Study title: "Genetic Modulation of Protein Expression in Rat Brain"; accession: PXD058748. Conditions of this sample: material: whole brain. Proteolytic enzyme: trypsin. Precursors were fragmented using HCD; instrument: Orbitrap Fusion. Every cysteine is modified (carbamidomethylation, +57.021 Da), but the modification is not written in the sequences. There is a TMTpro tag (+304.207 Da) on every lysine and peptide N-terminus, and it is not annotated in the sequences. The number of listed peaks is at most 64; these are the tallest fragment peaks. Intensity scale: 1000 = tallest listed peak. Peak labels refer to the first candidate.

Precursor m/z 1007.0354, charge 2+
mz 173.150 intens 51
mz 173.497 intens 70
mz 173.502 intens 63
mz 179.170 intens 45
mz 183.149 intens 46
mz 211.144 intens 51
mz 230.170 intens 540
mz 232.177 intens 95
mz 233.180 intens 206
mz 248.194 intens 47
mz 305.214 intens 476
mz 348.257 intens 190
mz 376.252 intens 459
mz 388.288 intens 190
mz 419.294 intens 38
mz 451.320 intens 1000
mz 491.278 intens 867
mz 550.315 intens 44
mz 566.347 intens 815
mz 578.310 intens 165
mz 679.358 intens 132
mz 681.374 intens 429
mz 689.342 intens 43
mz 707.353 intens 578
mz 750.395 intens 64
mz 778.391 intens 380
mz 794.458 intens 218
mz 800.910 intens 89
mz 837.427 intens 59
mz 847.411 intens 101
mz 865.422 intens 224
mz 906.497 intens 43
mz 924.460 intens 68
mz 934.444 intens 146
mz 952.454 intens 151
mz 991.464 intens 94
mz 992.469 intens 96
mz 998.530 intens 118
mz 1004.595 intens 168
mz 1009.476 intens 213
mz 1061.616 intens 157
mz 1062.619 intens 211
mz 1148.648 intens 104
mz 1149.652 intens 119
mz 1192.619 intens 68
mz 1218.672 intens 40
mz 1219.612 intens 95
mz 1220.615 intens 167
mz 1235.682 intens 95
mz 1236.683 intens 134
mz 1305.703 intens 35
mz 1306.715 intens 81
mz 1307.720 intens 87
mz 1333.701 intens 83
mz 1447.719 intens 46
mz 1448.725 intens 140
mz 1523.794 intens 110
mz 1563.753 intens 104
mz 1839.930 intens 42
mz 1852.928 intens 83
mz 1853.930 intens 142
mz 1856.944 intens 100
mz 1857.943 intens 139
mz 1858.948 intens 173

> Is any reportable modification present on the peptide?
Nope.

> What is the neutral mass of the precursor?
2012.056 Da, i.e. (m/z − 1.00728) × 2.

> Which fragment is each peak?
451.320 y1 +K | 566.347 y2 +D | 681.374 y3 +D | 794.458 y4 +L | 1004.595 y6 +PL | 1061.616 y7 +G | 1148.648 y8 +S | 1235.682 y9 +S | 1306.715 y10 +A | 376.252 b1 +A | 491.278 b2 +D | 578.310 b3 +S | 707.353 b4 +E | 778.391 b5 +A | 865.422 b6 +S | 952.454 b7 +S | 1009.476 b8 +G | 1219.612 b10 +PL | 1447.719 b12 +LD | 689.342 b4-H2O | 847.411 b6-H2O | 934.444 b7-H2O | 991.464 b8-H2O | 348.257 a1 | 550.315 a3 | 679.358 a4 | 750.395 a5 | 837.427 a6 | 924.460 a7 | 998.530 parent-NH3++ | 183.149 int PL-CO | 211.144 int PL | 305.214 cleaved tag | 992.469 b8-H2O 13C | 1149.652 y8 13C | 1236.683 y9 13C | 1307.720 y10 13C

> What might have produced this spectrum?
ADSEASSGPLLDDK [almost certain]

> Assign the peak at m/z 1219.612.
m/z 1219.612 is labelled b10, which refers to the first 10 residues (ADSEASSGPL), charge 1+.

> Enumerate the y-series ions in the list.
y1, y2, y3, y4, y6, y7, y8, y9 and y10.